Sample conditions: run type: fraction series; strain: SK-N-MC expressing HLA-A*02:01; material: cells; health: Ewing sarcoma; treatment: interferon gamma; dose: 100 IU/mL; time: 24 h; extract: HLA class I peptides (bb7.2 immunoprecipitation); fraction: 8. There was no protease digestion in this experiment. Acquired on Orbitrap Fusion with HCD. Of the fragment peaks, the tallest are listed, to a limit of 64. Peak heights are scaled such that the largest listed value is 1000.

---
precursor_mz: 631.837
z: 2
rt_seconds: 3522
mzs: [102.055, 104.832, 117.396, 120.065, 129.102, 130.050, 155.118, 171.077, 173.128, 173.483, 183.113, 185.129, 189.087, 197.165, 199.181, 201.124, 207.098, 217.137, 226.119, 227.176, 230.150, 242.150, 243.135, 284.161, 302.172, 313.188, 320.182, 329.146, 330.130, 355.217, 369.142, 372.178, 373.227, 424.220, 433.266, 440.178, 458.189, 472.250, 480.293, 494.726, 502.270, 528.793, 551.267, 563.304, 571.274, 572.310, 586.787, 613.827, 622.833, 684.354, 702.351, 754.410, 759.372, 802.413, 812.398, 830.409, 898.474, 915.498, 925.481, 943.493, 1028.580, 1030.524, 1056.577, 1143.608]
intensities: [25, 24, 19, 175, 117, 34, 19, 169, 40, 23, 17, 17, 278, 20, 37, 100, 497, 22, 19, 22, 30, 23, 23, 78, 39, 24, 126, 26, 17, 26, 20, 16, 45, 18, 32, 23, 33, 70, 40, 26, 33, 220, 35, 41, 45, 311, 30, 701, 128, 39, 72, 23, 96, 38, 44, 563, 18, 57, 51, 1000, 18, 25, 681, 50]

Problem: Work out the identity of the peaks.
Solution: 120.065 y1 +T, 207.098 y2 +S, 320.182 y3 +I, 433.266 y4 +I, 373.227 b3 +KMI, 502.270 b4 +E, 702.351 b6 +EA, 759.372 b7 +G, 830.409 b8 +A, 943.493 b9 +I, 472.250 b9^2, 1056.577 b10 +I, 528.793 b10^2, 1143.608 b11 +S, 572.310 b11^2, 102.055 y1-H2O, 189.087 y2-H2O, 302.172 y3-H2O, 355.217 b3-H2O, 812.398 b8-H2O, 925.481 b9-H2O, 563.304 b11-H2O^2, 802.413 a8, 915.498 a9, 1028.580 a10, 622.833 precursor-H2O^2, 173.128 internal IS-CO, 183.113 internal IS-H2O, 185.129 internal AI, 199.181 internal II-CO, 201.124 internal IS, 227.176 internal II, 242.150 internal GAI, 243.135 internal IE, 313.188 internal AGAI, 329.146 internal EAGA, 330.130 internal EEA, 372.178 internal IEE

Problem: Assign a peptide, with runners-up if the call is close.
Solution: KMIEEAGAIIST, 99%

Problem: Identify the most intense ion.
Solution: It is b9 at m/z 943.493: the first 9 residues (KMIEEAGAI), charge 1+.

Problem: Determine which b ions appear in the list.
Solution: b3, b4, b6, b7, b8, b9, b10 and b11.